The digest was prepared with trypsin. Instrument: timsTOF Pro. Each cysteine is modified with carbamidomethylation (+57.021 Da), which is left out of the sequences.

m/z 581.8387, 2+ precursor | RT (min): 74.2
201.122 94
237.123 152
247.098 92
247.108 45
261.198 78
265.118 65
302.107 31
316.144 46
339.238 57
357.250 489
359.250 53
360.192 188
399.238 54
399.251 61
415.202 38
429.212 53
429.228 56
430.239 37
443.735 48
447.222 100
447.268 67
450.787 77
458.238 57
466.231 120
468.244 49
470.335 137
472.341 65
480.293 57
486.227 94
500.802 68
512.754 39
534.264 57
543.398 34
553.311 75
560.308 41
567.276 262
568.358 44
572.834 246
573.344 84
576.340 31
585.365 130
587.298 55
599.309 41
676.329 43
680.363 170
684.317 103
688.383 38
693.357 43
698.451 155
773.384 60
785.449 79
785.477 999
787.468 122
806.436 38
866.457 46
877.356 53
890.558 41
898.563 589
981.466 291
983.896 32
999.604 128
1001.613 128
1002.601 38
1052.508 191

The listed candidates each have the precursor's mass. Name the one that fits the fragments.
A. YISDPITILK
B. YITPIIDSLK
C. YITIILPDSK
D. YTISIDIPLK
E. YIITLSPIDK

Answer: D
Counting the matched b and y ions gives 1 for A, 2 for B, 2 for C, 10 for D and 1 for E.

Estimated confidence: very strong
Annotated peaks:
* 785.477 = y7
* 898.563 = y8
* 357.250 = y3
* 572.834 = precursor-H2O²⁺
* 360.192 = b3-H2O
* 698.451 = y6
* 237.123 = a2
* 470.335 = y4
* 585.365 = y5
* 999.604 = y9
* 447.222 = b4-H2O
* 201.122 = IS internal
* 265.118 = b2
* 339.238 = y3-H2O
* 247.108 = b2-H2O
* 693.357 = b6
* 560.308 = b5-H2O
* 806.436 = b7